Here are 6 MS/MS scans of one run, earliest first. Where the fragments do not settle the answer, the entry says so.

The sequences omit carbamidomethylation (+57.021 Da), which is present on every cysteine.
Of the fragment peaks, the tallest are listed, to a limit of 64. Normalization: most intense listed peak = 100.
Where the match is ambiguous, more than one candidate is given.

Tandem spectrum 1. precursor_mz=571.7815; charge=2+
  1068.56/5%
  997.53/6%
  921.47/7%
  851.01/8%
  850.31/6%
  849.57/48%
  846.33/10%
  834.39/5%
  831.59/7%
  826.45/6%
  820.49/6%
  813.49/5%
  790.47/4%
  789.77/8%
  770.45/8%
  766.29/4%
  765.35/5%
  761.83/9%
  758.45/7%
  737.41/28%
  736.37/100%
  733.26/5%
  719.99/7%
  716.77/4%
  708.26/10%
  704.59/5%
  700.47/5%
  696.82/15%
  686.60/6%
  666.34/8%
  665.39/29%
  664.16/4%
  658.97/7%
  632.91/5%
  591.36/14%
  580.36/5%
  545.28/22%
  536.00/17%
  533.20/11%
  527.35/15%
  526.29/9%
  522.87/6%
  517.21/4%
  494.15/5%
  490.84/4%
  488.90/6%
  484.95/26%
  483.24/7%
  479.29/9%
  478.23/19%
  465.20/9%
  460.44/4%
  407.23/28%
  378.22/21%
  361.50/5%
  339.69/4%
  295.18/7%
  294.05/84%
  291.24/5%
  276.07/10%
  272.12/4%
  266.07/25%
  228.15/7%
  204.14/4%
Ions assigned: 204.14: y_2 +GK | 291.24: y_3 +S | 378.22: y_4 +S | 479.29: y_5 +T | 665.39: y_6 +W | 736.37: y_7 +A | 849.57: y_8 +I | 294.05: b_3 +[+27.9949]-AGH | 407.23: b_4 +I | 478.23: b_5 +A | 765.35: b_7 +WT | 484.95: y_9-H2O 2+ | 276.07: b_3-H2O | 834.39: b_8-H2O | 921.47: b_9-H2O | 266.07: a_3 | 666.34: y_6 iso1 | 737.41: y_7 iso1
Potential peptides:
  [+27.9949]-AGHIAWTSSGK [moderate, 75%]
  other [very low, 25%]

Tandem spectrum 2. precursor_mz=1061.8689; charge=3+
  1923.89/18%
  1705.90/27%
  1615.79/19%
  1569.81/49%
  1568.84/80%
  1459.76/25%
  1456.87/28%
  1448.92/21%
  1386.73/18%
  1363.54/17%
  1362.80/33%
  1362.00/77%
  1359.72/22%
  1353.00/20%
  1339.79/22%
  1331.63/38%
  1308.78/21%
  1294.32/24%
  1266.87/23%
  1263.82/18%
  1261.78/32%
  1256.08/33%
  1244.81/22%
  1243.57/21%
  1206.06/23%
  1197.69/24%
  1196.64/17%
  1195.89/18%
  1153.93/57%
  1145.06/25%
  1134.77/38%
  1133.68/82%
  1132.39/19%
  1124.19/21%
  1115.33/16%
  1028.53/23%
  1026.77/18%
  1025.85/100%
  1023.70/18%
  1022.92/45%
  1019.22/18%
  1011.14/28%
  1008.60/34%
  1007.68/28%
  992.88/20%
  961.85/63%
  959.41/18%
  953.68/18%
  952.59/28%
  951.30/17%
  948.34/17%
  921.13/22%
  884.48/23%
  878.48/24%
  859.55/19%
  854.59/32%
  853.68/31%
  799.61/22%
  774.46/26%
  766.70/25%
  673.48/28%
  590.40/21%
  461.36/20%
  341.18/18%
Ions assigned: 461.36: y_4 | 673.48: y_6 +PD | 774.46: y_7 +T | 1133.68: y_10 +PVY | 1261.78: y_11 +K | 1153.93: y_20 2+ | 1448.92: y_25 2+ | 1456.87: b_12 | 961.85: b_16 2+ | 1025.85: b_17 2+ +K | 1124.19: b_19 2+ +PV | 1206.06: b_20 2+ +Y | 1256.08: b_21 2+ +T | 1362.00: b_23 2+ +PD | 951.30: b_24 3+ +Q | 1244.81: y_11-NH3 | 1359.72: y_12-NH3 | 859.55: b_7-H2O | 1115.33: b_19-H2O 2+ | 1134.77: y_10 iso1
Potential peptides:
  RMPITYDN[+0.9840]GFLFIHTDKPVYTPDQSVK [low, 60%]
  other [low, 40%]

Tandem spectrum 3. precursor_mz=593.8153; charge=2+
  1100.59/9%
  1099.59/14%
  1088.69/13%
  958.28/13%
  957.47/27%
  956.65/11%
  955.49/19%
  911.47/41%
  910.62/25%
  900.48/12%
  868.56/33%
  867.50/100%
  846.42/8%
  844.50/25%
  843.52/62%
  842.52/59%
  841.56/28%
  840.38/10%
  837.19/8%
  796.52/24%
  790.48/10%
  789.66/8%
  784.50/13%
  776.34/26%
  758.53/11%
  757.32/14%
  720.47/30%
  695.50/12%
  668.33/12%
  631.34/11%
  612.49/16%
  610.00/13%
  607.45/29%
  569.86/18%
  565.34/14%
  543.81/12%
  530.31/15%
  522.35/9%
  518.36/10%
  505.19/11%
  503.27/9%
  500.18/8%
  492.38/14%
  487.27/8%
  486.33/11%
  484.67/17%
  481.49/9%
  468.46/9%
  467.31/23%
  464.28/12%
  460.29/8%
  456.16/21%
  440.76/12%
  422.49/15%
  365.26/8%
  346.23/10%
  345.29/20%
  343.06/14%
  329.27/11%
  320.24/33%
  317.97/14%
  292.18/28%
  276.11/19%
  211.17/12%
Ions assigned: 345.29: y_3 +VAR | 492.38: y_4 +F | 607.45: y_5 +D | 720.47: y_6 +I | 867.50: y_7 +F | 320.24: b_2 +K[+27.9949]Y | 467.31: b_3 +F | 695.50: b_5 +ID | 842.52: b_6 +F | 292.18: a_2 | 468.46: b_3 iso1 | 868.56: y_7 iso1
Potential peptides:
  K[+27.9949]YFIDFVAR [moderate, 70%]
  [+27.9949]-KYFIDFVAR [very low, 10%]
  other [very low, 20%]
The peaks do not settle the modification site.

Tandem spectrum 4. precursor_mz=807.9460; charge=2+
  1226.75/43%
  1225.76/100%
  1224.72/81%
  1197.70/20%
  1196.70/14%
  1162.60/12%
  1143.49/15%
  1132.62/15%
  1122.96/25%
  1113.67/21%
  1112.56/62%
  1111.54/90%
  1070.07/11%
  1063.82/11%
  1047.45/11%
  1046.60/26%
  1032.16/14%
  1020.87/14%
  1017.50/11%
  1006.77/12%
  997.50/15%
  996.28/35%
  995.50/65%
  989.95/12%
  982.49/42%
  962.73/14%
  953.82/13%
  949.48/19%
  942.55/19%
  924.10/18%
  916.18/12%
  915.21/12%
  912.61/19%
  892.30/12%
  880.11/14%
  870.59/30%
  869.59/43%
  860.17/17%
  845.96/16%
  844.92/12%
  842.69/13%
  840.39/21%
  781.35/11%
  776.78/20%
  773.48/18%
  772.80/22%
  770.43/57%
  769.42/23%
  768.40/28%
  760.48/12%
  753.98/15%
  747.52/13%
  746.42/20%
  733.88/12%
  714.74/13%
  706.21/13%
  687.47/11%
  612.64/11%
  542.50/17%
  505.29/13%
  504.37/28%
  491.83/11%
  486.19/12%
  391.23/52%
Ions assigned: none made
Potential peptides: no peptide assigned

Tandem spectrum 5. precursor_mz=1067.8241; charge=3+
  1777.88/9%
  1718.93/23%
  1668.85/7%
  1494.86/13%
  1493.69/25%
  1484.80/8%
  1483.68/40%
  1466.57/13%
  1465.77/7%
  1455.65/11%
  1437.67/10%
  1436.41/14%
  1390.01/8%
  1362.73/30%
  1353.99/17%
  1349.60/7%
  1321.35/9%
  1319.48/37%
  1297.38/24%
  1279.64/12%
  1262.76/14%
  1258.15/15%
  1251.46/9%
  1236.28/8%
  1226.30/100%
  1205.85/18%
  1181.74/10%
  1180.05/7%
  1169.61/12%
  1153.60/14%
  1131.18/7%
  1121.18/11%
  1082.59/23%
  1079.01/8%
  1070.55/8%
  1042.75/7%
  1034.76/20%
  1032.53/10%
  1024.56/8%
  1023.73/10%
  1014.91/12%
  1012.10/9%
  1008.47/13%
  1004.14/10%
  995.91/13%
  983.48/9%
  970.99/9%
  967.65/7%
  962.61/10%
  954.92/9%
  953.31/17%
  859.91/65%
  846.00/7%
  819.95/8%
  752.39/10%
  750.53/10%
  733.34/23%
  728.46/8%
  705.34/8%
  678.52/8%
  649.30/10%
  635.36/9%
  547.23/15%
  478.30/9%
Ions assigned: 678.52: y_5 | 967.65: y_8 +AAF | 1082.59: y_9 +D | 1181.74: y_10 +V | 1493.69: y_14 | 1718.93: y_16 +PQ | 859.91: y_16 2+ | 953.31: y_17 2+ +W | 1121.18: y_20 2+ +AHQ | 1226.30: y_22 2+ +PI | 1319.48: y_23 2+ +W | 1362.73: y_24 2+ +S | 478.30: b_4 | 1032.53: b_9 | 1169.61: b_10 +H | 649.30: b_11 2+ +Q | 1483.68: b_12 +W | 1153.60: b_21 2+ | 1262.76: b_23 2+ +AF | 547.23: b_5-H2O | 733.34: b_6-H2O | 1279.64: b_11-H2O | 1465.77: b_12-H2O | 1466.57: b_12-NH3 | 846.00: b_14-H2O 2+ | 1180.05: b_22-H2O 2+ | 1390.01: b_25-H2O 2+ | 1297.38: b_24-H2O 2+ or b_11 | 1484.80: b_12 iso1 | 1494.86: y_14 iso1
Potential peptides:
  D[-18.0106]GWHSWPIAHQWPQGPSAVDAAFSWEEK [high, 85%]
  other [very low, 15%]
Cleavages seen: 14 of 27

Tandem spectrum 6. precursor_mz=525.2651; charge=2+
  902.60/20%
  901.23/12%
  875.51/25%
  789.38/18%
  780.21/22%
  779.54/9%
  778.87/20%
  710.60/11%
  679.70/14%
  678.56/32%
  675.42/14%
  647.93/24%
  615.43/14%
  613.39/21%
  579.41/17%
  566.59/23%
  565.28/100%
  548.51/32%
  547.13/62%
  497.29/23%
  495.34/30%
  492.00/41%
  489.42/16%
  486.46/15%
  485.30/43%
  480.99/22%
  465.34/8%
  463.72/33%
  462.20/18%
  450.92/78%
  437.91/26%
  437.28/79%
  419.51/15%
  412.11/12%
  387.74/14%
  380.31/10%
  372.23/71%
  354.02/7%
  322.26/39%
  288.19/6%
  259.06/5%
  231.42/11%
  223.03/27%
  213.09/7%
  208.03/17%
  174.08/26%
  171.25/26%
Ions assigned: 322.26: y_2 +FR | 437.28: y_3 +D | 565.28: y_4 +Q | 678.56: y_5 +L | 259.06: b_2 +[+27.9949]-ET | 372.23: b_3 +L | 485.30: b_4 +L | 613.39: b_5 +Q | 875.51: b_7 +DF | 486.46: b_4 iso1 | 679.70: y_5 iso1
Potential peptides:
  [+27.9949]-ETLLQDFR [high, 85%]
  other [very low, 15%]
Cleavages seen: 6 of 7; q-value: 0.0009

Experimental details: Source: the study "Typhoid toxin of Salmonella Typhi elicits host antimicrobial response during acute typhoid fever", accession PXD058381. Sample source (organism): Homo sapiens. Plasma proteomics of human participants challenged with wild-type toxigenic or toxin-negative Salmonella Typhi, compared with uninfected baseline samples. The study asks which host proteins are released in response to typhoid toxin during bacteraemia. Experimental condition: material: blood plasma, immunodepleted of 14 abundant proteins. Digestion enzyme: trypsin. Spectra were recorded on LTQ Orbitrap Elite using CID fragmentation. Fragment masses are of low resolution, good to about 0.5 m/z.